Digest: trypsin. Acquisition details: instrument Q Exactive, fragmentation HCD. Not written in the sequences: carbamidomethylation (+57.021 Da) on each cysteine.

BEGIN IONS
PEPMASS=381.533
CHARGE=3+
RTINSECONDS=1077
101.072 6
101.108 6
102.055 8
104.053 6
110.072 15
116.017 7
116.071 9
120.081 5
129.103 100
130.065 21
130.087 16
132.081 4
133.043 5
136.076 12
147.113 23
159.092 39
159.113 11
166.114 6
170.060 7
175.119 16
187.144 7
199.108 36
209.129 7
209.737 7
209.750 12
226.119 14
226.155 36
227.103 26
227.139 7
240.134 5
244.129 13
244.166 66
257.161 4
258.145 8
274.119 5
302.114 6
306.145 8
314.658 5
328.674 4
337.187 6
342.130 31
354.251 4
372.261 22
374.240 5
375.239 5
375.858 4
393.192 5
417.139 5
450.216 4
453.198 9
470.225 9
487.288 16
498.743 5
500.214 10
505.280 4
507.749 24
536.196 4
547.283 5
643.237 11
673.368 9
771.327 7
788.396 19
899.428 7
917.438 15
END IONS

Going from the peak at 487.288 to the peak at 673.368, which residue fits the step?
Gap of 186.080 observed, consistent with residue mass 186.079 for tryptophan (W).

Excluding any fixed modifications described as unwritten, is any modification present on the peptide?
None to report.

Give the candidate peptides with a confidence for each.
KPEDWDKPK, firm, 99%

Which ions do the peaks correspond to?
101.11 is a1; 102.06 is immonium E; 129.10 is y1-H2O; 130.09 is y1-NH3; 147.11 is y1; 159.09 is immonium W; 209.13 is b2-NH3; 226.16 is b2; 227.10 is b4-NH3^2; 227.14 is y2-NH3; 244.13 is internal DK; 244.17 is y2; 274.12 is internal DW-CO; 302.11 is internal DW; 328.67 is y5-NH3^2; 337.19 is y5^2; 342.13 is internal PED; 354.25 is y3-H2O; 372.26 is y3; 375.86 is p-NH3^3; 417.14 is internal DWD; 450.22 is b7^2; 453.20 is b4-NH3; 470.23 is b4; 487.29 is y4; 498.74 is b8^2; 507.75 is y8^2; 643.24 is internal PEDWD; 673.37 is y5; 771.33 is b6; 788.40 is y6; 899.43 is b7; 917.44 is y7